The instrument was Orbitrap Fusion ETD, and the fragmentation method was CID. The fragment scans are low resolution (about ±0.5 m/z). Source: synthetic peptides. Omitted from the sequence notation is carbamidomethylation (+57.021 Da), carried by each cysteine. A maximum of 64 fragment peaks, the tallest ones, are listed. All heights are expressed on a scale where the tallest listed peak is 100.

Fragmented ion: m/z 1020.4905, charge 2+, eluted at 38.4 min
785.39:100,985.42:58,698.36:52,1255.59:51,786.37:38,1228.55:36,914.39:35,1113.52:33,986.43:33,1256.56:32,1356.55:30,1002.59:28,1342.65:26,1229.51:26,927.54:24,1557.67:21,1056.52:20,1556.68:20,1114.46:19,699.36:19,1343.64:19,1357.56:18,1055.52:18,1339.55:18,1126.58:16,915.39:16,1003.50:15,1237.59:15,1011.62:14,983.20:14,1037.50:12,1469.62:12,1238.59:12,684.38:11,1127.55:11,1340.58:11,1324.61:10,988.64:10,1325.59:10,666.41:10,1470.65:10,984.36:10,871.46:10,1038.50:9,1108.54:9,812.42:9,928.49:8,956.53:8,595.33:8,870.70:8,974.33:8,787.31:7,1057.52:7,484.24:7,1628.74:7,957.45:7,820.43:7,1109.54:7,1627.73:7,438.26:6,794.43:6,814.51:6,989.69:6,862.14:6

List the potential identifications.
GEILASLQDGAAESPYGHPAG (very high, 99%)

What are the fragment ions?
mz,ion
438.26,y5
484.24,b5
666.41,b7-H2O
684.38,b7
698.36,y7
699.36,y7 M+1
785.39,y8
786.37,y8 M+1
794.43,b8-H2O
812.42,b8
814.51,y17 2+
862.14,y18-H2O 2+
914.39,y9
915.39,y9 M+1
927.54,b9
928.49,b9 M+1
956.53,a10
983.20,b20 2+ or y20-H2O 2+
985.42,y10
986.43,y10 M+1
1011.62,p-H2O 2+
1037.50,b11-H2O
1055.52,b11
1056.52,y11
1057.52,y11 M+1
1108.54,b12-H2O
1113.52,y12
1114.46,y12 M+1
1126.58,b12
1127.55,b12 M+1
1228.55,y13
1229.51,y13 M+1
1237.59,b13-H2O
1255.59,b13
1256.56,b13 M+1
1324.61,b14-H2O
1339.55,y14-NH3
1340.58,y14-NH3 M+1
1342.65,b14
1343.64,b14 M+1
1356.55,y14
1357.56,y14 M+1
1469.62,y15
1470.65,y15 M+1
1556.68,y16
1557.67,y16 M+1
1627.73,y17
1628.74,y17 M+1